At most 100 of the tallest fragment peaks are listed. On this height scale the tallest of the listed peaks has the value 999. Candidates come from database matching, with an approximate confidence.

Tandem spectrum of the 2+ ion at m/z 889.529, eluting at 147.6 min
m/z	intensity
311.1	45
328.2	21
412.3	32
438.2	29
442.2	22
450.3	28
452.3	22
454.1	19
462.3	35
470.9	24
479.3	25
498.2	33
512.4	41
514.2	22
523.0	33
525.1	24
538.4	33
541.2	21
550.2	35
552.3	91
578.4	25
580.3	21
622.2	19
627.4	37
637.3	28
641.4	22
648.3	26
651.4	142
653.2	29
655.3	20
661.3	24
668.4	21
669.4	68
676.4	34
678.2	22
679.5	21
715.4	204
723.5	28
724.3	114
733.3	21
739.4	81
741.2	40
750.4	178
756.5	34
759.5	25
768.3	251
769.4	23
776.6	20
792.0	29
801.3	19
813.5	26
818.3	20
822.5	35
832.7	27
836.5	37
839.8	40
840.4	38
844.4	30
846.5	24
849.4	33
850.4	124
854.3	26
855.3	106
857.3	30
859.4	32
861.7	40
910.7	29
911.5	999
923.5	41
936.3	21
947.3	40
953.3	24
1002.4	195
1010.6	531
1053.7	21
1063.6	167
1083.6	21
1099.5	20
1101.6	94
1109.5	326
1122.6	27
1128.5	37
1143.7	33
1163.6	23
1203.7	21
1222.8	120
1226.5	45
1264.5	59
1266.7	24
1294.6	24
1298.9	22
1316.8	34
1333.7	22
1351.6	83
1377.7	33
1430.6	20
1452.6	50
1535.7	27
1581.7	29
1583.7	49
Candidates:
#1 EVAQQLVVPVPGVITTK 0.90
Monoisotopic mass: 1777.0349 Da; Intensity explained: 53%; Backbone bonds with an ion: 6 of 16; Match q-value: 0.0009
Matched peaks: 462.3 (y4), 715.4 (y7 +PGV), 911.5 (y9 +PV), 1010.6 (y10 +V), 1109.5 (y11 +V), 1222.8 (y12 +L), 669.4 (b6), 768.3 (b7 +V), 1063.6 (b10 +VPV), 1316.8 (b13 +PGV), 1333.7 (y13-17), 651.4 (b6-18), 750.4 (b7-18), 849.4 (b8-18), 850.4 (b8-17), 1143.7 (b11-17), 769.4 (b7 13C)

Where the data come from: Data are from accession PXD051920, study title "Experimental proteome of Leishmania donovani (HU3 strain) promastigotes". Source organism: Leishmania donovani. Sample conditions: strain: HU3; material: promastigote cells; time: mid-logarithmic growth phase; medium: RPMI with 10% fetal bovine serum and hemin. The digestion used trypsin. Which instrument? LTQ Orbitrap Velos. Fragments were measured at unit resolution, so match them within 0.5 m/z.